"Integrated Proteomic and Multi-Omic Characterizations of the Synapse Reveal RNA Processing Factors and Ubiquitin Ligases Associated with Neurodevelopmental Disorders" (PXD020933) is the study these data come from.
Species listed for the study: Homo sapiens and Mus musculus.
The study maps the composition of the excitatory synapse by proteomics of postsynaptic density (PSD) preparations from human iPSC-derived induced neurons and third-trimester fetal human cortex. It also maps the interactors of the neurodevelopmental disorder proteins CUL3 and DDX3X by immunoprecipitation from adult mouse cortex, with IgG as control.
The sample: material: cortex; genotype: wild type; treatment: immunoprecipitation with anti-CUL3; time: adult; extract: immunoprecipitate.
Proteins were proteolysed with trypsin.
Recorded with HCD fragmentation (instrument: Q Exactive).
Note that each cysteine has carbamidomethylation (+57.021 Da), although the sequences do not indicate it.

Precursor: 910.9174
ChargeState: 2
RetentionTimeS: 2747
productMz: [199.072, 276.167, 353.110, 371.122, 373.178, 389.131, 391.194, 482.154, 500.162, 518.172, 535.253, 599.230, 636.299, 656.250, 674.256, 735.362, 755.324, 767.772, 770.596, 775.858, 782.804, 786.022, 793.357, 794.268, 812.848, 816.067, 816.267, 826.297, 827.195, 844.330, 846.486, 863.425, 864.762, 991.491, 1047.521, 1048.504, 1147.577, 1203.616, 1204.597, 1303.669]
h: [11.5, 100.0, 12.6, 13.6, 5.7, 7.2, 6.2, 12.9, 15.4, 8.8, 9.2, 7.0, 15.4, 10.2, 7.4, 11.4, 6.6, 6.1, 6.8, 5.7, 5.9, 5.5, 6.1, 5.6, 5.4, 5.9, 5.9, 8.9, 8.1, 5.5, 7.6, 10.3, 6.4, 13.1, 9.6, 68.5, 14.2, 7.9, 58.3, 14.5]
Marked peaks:
276.167 y_2
391.194 y_3
535.253 y_5
636.299 y_6
735.362 y_7
863.425 y_8
991.491 y_10
1048.504 y_11
1147.577 y_12
1204.597 y_13
1303.669 y_14
389.131 b_4
518.172 b_5
674.256 b_7
373.178 y_3-18
371.122 b_4-18
500.162 b_5-18
599.230 b_6-18
656.250 b_7-18
755.324 b_8-18
Best candidate: EDGSEVGVGGAQVTGSN(+0.98)TR
Posterior probability: 99%
Mods: deamidation on N17 | Chemical formula: C71H117N23O33 | Calculated mass: 1819.8184 Da | Error: +1.0 ppm | Backbone bonds with an ion: 12 of 18 | Measured neutral mass: 1819.820 Da